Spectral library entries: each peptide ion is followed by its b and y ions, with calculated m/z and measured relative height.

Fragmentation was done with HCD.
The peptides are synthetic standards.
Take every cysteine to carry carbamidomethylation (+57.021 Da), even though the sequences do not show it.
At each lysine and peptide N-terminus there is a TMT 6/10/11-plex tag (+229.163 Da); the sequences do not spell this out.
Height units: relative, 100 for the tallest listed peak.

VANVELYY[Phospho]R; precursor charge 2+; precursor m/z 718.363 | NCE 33
{175.119, 67} <y1>
{329.239, 95} <b1>
{400.276, 40} <b2>
{418.149, 14} <y2>
{514.319, 37} <b3>
{581.212, 16} <y3>
{613.387, 37} <b4>
{694.296, 60} <y4>
{742.430, 100} <b5>
{823.339, 19} <y5>
{855.514, 64} <b6>
{922.407, 16} <y6>
{1018.577, 33} <b7>
{1036.450, 24} <y7>
{1107.487, 87} <y8>
{1261.607, 22} <b8>

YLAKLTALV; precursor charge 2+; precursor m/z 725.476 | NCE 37
{231.170, 6} <y2>
{393.234, 35} <b1>
{467.810, 34} <b4++>
{506.318, 21} <b2>
{524.352, 39} <b5++>
{574.876, 95} <b6++>
{577.355, 10} <b3>
{610.394, 100} <b7++>
{666.936, 60} <b8++>
{873.597, 6} <y6>
{934.613, 3} <b4>
{944.634, 12} <y7>
{1047.697, 3} <b5>
{1057.718, 13} <y8>
{1148.744, 3} <b6>
{1219.781, 2} <b7>

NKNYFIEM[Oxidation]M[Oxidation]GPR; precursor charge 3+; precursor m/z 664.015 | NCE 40
{175.119, 21} <y1>
{272.172, 13} <y2>
{329.193, 32} <y3>
{344.213, 18} <b1>
{351.239, 14} <b2++>
{408.261, 41} <b3++>
{476.229, 2} <y4>
{489.792, 70} <b4++>
{563.326, 100} <b5++>
{619.869, 50} <b6++>
{684.390, 62} <b7++>
{701.471, 3} <b2>
{757.908, 2} <b8++>
{978.577, 7} <b4>
{1125.646, 9} <b5>
{1238.730, 3} <b6>
{1367.772, 2} <b7>

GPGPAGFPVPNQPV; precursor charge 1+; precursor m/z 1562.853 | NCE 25
{441.266, 2} <b3>
{554.293, 10} <y5>
{609.356, 10} <b5>
{666.377, 5} <b6>
{750.414, 13} <y7>
{813.446, 50} <b7>
{897.483, 4} <y8>
{910.498, 3} <b8>
{954.504, 3} <y9>
{1009.567, 100} <b9>
{1122.594, 4} <y11>
{1220.662, 9} <b11>
{1276.668, 18} <y13>
{1348.721, 31} <b12>
{1445.774, 1} <b13>